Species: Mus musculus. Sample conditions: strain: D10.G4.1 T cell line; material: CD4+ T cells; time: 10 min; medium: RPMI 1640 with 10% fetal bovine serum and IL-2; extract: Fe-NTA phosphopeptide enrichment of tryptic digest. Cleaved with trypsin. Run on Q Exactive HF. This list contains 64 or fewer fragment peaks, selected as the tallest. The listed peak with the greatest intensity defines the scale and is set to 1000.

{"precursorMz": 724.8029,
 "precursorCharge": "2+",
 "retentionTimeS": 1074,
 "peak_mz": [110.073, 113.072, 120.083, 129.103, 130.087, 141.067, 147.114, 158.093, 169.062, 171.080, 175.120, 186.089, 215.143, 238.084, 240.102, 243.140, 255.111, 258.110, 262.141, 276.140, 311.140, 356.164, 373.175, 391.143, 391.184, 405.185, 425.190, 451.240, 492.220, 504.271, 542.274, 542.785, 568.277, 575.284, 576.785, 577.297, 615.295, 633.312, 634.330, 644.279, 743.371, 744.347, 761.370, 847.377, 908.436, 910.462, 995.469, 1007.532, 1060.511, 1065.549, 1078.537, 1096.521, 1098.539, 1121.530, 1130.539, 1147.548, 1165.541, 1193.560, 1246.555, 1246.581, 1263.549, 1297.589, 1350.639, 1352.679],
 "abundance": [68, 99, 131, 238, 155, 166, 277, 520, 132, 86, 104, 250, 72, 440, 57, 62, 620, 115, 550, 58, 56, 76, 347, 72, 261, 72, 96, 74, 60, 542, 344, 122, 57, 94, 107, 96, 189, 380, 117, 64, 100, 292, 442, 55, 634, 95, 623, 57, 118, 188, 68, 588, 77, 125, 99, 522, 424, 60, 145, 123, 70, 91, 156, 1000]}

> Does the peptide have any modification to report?
Yes, modified as follows: phosphorylation on S3.

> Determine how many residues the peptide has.
Peptide length = 12 residues.

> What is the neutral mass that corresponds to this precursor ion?
From (m/z − 1.00728) × 2 we get 1447.591 Da.

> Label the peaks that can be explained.
120.083 = imm(F), 129.103 = y1-H2O, 130.087 = y1-NH3, 147.114 = y1, 158.093 = a2, 169.062 = b2-NH3, 186.089 = b2, 255.111 = b3-H3PO4, 258.110 = internal-QE, 262.141 = y2, 373.175 = y3-H2O, 391.184 = y3, 504.271 = y4, 615.295 = y5-H2O, 633.312 = y5, 743.371 = y6-H2O, 744.347 = y6-NH3, 761.370 = y6, 908.436 = y7, 995.469 = y8, 1096.521 = y9, 1165.541 = y10-H3PO4

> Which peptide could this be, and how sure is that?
{"NAS[Phospho]TSFQELEDK": "99%"}